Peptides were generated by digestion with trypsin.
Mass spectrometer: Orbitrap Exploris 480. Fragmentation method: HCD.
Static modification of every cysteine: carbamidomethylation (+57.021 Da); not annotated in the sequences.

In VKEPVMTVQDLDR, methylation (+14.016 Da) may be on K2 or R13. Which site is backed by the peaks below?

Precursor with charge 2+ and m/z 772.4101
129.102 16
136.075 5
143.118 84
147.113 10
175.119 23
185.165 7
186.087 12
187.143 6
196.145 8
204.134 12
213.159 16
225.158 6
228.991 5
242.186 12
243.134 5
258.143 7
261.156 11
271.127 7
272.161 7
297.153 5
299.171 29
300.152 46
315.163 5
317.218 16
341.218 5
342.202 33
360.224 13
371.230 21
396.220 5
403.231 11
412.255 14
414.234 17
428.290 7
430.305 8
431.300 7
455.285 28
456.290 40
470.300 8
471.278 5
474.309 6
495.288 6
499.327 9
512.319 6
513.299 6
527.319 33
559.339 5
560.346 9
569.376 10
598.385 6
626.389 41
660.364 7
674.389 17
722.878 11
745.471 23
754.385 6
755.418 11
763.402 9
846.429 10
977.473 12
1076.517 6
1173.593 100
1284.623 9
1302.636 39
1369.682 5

site: K2 | peptide: VK[Methyl]EPVMTVQDLDR. It is K2, and not R13, that fits y1 at 175.119, y10 at 1173.593 and y11 at 1302.636.

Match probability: 90%
Fragment assignments: {"y10": 1173.593, "y11": 1302.636, "y1": 175.119, "b3": 371.230, "y8": 977.473, "b2": 242.186, "y12^2+": 722.878, "y3": 403.231, "y7": 846.429, "prec-H2O^2+": 763.402, "y11-H2O": 1284.623, "b2-NH3": 225.158}